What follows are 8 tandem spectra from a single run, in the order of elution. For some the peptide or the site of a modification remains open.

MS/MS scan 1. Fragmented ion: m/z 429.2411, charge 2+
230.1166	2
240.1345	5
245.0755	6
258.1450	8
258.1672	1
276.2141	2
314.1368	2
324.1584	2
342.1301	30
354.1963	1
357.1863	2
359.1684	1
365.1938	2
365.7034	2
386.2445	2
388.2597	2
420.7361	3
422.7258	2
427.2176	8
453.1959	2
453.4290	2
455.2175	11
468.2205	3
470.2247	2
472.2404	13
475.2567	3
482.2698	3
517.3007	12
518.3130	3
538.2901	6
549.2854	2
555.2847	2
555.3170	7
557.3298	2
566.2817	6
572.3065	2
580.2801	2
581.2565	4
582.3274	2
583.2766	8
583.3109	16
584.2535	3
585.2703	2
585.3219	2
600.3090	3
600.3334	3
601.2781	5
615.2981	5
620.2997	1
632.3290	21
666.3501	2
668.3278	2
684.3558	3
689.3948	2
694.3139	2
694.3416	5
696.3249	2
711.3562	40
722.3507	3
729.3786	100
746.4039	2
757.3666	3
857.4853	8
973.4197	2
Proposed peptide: KPDELQK (highly likely)
Observed mass: 856.468 Da
Order not fixed by the main ion series: Q6-K7
Peak labels: y3 at 388.2597; y4 at 517.3007; y5 at 632.3290; y6 at 729.3786; y6 2+ at 365.1938; b4 at 470.2247; b5 at 583.3109; y2-NH3 at 258.1450; y5-NH3 at 615.2981; b3-NH3 at 324.1584; b4-NH3 at 453.1959; b5-NH3 at 566.2817; b6-NH3 at 694.3416; a5 at 555.3170; internal DE at 245.0755; internal PDE at 342.1301; internal PDEL at 455.2175; internal PDELQ at 583.2766

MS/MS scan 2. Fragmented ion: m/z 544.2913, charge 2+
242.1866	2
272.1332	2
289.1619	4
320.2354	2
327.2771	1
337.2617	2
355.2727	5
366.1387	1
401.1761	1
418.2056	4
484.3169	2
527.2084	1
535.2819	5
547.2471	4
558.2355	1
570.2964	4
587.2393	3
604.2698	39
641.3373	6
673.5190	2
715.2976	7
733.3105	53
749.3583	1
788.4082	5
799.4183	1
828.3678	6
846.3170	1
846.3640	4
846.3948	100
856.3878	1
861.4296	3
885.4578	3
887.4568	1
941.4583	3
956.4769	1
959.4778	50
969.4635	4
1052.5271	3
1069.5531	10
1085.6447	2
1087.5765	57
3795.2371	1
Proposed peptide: KLLEGEENR (almost certain)
Observed mass: 1086.568 Da
Order not fixed by the main ion series: N8-R9
Peak labels: y2 at 289.1619; y3 at 418.2056; y4 at 547.2471; y5 at 604.2698; y6 at 733.3105; y7 at 846.3948; y8 at 959.4778; b2 at 242.1866; b3 at 355.2727; b4 at 484.3169; b7 at 799.4183; y2-NH3 at 272.1332; y3-NH3 at 401.1761; y5-NH3 at 587.2393; y6-H2O at 715.2976; y8-H2O at 941.4583; b3-H2O at 337.2617; a3 at 327.2771; parent-H2O 2+ at 535.2819; parent at 1087.5765
Probably co-isolated: SNPFAGASHAK, 2+, precursor 543.77. Ions: y6 at 570.2964; y7 at 641.3373; y8 at 788.4082; y9 at 885.4578

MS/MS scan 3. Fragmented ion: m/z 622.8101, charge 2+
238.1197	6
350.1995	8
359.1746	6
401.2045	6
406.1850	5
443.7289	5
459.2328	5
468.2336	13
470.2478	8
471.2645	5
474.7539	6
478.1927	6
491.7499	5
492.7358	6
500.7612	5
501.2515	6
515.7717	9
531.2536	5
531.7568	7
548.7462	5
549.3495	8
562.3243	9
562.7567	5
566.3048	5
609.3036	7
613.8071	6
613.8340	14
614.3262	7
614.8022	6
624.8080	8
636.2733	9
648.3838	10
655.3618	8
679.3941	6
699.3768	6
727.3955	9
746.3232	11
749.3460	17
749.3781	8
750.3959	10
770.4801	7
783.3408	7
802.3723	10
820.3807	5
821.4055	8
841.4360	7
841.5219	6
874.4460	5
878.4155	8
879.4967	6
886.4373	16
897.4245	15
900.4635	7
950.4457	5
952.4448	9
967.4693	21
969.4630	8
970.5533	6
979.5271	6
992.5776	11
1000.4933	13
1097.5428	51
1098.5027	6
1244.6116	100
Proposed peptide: FPNHGETLAMK (highly likely)
Observed mass: 1243.606 Da
Order not fixed by the main ion series: G5-T7, L8-A9
Peak labels: y7 at 749.3781; y8 at 886.4373; y8 2+ at 443.7289; y9 at 1000.4933; y10 at 1097.5428; b3 at 359.1746; b7 at 783.3408; b9 at 967.4693; b10 at 1098.5027; y9-H2O 2+ at 491.7499; b8-H2O at 878.4155; b9-NH3 at 950.4457; parent-H2O 2+ at 613.8071; parent at 1244.6116; internal GETL at 401.2045; internal PNHG at 406.1850; internal PNHGET at 636.2733

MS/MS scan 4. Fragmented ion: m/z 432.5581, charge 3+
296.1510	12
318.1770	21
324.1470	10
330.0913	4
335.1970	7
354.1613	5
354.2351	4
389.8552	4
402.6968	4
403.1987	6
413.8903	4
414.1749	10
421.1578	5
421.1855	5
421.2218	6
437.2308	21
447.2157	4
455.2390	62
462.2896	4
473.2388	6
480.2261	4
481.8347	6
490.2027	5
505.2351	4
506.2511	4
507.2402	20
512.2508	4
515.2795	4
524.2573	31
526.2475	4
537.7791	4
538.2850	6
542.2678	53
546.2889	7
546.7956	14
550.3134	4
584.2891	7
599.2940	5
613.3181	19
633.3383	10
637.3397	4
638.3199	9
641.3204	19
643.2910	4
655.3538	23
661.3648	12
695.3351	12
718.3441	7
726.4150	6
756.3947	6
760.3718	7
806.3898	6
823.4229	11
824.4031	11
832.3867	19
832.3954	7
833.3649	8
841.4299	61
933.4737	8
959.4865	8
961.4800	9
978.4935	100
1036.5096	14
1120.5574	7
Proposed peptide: GFIHWVSHANK (about even)
Observed mass: 1294.652 Da
Peak labels: y6 at 655.3538; y7 at 841.4299; y7 2+ at 421.2218; y8 at 978.4935; y9 2+ at 546.2889; b3 at 318.1770; b4 at 455.2390; b5 at 641.3204; y6-H2O at 637.3397; y6-NH3 at 638.3199; y7-H2O at 823.4229; y7-NH3 at 824.4031; y8-NH3 at 961.4800; y9-NH3 2+ at 537.7791; b4-H2O at 437.2308; internal HW-CO at 296.1510; internal HW at 324.1470

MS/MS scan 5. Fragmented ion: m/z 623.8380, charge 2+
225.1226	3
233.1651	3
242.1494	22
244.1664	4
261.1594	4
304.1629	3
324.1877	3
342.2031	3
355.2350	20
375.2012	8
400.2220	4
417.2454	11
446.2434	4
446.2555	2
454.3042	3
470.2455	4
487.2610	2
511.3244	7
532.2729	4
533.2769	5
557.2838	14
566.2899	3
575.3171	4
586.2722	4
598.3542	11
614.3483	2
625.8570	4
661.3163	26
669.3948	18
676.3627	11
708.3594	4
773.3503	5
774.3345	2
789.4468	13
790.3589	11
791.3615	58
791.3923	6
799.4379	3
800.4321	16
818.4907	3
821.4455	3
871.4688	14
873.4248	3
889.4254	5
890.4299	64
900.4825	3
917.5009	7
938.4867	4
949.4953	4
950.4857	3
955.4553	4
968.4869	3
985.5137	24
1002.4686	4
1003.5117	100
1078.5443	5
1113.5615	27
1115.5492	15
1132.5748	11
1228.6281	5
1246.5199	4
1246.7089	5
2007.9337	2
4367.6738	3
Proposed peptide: SELQLTTADLR (more likely than not)
Observed mass: 1245.661 Da
Peak labels: y5 at 575.3171; y6 at 676.3627; y7 at 789.4468; y8 at 917.5009; y8-NH3 at 900.4825
Probably co-isolated: LQLVEEDLER, 2+, precursor 622.33. Ions: b2 at 242.1494; y2 at 304.1629; b3 at 355.2350; y3 at 417.2454; b4 at 454.3042; y4 at 532.2729; y5 at 661.3163; y6 at 790.3589; y7 at 889.4254

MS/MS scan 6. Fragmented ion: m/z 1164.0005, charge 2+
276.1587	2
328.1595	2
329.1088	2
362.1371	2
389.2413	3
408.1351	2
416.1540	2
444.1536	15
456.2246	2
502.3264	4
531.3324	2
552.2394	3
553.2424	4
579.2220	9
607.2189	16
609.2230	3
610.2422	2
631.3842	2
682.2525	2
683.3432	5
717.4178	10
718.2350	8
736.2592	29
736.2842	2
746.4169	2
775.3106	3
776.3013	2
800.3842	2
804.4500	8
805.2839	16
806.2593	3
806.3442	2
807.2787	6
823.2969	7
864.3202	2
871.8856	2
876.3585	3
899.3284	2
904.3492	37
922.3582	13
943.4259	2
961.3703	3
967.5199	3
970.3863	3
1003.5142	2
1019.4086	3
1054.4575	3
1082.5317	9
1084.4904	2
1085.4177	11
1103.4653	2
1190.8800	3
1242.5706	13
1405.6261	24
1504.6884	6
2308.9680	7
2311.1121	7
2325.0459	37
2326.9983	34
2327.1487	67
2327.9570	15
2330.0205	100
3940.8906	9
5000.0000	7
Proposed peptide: SMNDYENIYDDYSSQILEK (highly likely)
Protein: NIPSNAP domain-containing protein (OKA104_LOCUS4972, A0A818L2M1)
Observed mass: 2325.986 Da
Order not fixed by the main ion series: S1-D11, S14-Q15, E18-K19
Peak labels: y2 at 276.1587; y3 at 389.2413; y4 at 502.3264; y6 at 717.4178; y7 at 804.4500; y8 at 967.5199

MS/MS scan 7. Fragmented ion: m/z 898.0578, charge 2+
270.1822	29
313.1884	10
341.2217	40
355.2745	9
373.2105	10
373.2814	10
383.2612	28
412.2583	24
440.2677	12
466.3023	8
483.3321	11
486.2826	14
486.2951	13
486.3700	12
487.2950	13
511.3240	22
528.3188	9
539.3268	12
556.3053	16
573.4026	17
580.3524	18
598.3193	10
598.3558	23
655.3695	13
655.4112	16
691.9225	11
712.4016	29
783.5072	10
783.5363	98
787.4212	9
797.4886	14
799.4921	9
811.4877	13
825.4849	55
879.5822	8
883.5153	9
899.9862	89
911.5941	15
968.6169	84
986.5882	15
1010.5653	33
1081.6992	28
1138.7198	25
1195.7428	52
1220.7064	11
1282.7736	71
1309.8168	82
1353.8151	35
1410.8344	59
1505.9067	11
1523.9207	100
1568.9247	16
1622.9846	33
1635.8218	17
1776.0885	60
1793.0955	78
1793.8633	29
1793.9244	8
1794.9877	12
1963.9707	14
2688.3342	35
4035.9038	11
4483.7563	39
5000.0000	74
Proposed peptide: LLTSAPLITDNALLVLK (about even)
Observed mass: 1794.101 Da
Peak labels: y9 at 986.5882; y12 at 1309.8168; y12 2+ at 655.4112; y15 at 1568.9247; b5 at 486.2951; y11-NH3 at 1195.7428

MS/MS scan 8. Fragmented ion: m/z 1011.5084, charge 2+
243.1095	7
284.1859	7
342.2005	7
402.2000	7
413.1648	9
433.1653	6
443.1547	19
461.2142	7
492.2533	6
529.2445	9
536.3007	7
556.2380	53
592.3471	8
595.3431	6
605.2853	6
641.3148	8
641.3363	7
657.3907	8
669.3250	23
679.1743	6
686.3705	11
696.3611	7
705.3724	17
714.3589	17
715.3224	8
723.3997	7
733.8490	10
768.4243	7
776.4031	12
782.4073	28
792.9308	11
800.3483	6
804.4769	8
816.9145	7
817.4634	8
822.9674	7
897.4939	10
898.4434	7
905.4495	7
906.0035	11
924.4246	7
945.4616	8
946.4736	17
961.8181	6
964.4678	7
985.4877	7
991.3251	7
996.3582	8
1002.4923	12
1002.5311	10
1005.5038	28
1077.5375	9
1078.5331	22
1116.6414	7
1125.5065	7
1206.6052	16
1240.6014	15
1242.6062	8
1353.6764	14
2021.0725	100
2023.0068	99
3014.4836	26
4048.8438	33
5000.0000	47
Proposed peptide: MQKRLQYEYLLEHDR (more likely than not)
Observed mass: 2021.002 Da
Peak labels: y4 at 556.2380; y5 at 669.3250; y6 at 782.4073; y7 at 945.4616; b5 at 657.3907; b8 at 1077.5375; b9 at 1240.6014; b10 at 1353.6764; y8-NH3 2+ at 529.2445; b6-NH3 at 768.4243; parent-H2O 2+ at 1002.4923

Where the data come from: The origin of the sample is Adineta vaga. Sample conditions: material: whole animal soluble protein extract. Protease for the digest: trypsin. The spectra were recorded on timsTOF Pro.